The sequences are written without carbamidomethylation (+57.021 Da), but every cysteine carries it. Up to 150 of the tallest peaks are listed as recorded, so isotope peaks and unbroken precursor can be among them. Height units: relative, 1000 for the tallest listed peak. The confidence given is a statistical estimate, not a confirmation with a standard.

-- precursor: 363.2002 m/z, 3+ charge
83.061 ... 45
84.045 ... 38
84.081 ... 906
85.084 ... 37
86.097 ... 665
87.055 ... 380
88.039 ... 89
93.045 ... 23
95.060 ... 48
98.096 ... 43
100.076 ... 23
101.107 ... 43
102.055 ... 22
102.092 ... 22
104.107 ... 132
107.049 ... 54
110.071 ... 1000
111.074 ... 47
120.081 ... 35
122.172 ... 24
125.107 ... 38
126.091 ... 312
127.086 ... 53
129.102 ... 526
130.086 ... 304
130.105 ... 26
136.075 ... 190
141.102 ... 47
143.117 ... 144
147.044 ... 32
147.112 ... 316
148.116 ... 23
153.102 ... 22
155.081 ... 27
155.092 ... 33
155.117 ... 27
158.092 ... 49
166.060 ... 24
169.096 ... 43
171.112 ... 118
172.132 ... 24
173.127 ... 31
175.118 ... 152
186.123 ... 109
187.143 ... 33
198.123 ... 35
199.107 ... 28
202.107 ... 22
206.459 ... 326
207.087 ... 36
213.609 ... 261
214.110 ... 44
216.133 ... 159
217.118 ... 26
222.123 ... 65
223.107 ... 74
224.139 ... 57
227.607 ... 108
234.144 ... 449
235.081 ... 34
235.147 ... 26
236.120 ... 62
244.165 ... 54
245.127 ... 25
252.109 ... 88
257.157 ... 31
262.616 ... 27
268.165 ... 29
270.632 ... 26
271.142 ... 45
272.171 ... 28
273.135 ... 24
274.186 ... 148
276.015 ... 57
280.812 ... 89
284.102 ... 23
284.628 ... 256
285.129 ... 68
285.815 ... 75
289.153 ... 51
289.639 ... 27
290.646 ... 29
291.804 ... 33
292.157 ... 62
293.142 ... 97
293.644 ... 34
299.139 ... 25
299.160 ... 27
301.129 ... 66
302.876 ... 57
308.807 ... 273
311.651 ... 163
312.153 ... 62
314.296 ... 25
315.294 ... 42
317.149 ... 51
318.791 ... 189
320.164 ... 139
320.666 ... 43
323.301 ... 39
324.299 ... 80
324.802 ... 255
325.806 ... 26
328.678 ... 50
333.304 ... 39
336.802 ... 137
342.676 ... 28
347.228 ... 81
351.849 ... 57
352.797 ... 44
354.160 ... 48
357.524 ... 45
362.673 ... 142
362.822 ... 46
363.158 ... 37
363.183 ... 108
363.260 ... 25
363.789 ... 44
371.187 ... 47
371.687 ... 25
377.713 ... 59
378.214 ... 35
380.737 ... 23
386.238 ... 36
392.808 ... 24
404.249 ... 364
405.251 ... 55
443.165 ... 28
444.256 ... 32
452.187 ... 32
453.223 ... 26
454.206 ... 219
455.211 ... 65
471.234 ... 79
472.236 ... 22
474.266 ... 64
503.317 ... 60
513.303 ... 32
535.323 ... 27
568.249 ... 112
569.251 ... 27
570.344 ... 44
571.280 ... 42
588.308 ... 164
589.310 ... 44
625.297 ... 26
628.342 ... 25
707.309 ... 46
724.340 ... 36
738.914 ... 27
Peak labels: y1 +K = 147.11, y2 +S = 234.14, y3 +L = 347.23, y4 +G = 404.25, y5 +V = 503.32, y6^3+ +N = 206.46, y7^2+ +H = 377.71, b1 +[+42.0106]-K = 171.11, b3 +YH = 471.23, b3^2+ = 236.12, b4^2+ +N = 293.14, b5^2+ +V = 342.68, b6^2+ +G = 371.19, y1-18 = 129.10, y1-17 = 130.09, y2-18 = 216.13, y2-17 = 217.12, y4-18 = 386.24, b2-17 = 317.15, b3-18 = 453.22, b3-17 = 454.21, b3-17^2+ = 227.61, b4-17 = 568.25, b4-17^2+ = 284.63, b6-17 = 724.34, a1 = 143.12, p-17^3+ = 357.52, HN internal = 252.11, NVG internal = 271.14, YH-28 internal = 273.14, YH internal = 301.13, K-17 immonium = 84.08, L/I immonium = 86.10, N immonium = 87.06, K immonium = 101.11, H immonium = 110.07, Y immonium = 136.08, K-17 immonium M+1 = 85.08, H immonium M+1 = 111.07, y1-18 M+1 = 130.11, y1 M+1 = 148.12, y2 M+1 = 235.15, b4-17^2+ M+1 = 285.13, b4^2+ M+1 = 293.64, b6^2+ M+1 = 371.69, y7^2+ M+1 = 378.21, y4 M+1 = 405.25, b3-17 M+1 = 455.21, b3 M+1 = 472.24, b4-17 M+1 = 569.25
Peptide call: [+42.0106]-KYHNVGLSK
Assignment confidence: 55%
Close rivals: K[+42.0106]YHNVGLSK (45%)
The site of the modification is ambiguous.
Protein: Heterogeneous nuclear ribonucleoprotein D0 (Hnrnpd, Q60668); Residues: 243-251; Organism: Mus musculus; Neutral mass: 1086.579 Da

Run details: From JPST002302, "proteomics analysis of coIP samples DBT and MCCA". Biological source: Mus musculus. The peptides result from digestion with trypsin. Fragmentation: HCD; instrument: Q Exactive.